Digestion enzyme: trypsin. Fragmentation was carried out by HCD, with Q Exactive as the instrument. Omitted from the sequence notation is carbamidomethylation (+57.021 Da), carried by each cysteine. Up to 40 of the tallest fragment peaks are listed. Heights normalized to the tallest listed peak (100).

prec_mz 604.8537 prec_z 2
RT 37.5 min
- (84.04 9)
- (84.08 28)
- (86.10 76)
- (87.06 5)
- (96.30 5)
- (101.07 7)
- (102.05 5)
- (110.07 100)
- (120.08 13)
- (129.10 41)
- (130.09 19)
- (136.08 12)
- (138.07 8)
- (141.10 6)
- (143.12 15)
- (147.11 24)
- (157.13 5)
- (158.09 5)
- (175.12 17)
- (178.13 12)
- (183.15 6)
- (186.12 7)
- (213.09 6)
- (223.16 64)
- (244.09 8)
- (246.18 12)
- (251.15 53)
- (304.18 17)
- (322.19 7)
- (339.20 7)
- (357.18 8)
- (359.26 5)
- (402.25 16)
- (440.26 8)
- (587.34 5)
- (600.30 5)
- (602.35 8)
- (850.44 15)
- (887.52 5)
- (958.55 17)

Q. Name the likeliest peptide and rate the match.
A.
  HLAATIGADIVK (almost certain)

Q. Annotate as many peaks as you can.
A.
y1 147.11
y2 246.18
y3 359.26
y6 602.35
y9 887.52
y10 958.55
b2 251.15
b3 322.19
b9 850.44
y1-H2O 129.10
y1-NH3 130.09
a2 223.16
int. GAD 244.09
int. IGAD 357.18
imm(K-NH3) 84.08
imm(L/I) 86.10
imm(H) 110.07

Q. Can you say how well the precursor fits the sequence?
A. The computed m/z is 604.8535; the error is therefore +0.3 ppm.

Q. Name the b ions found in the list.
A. b2, b3 and b9.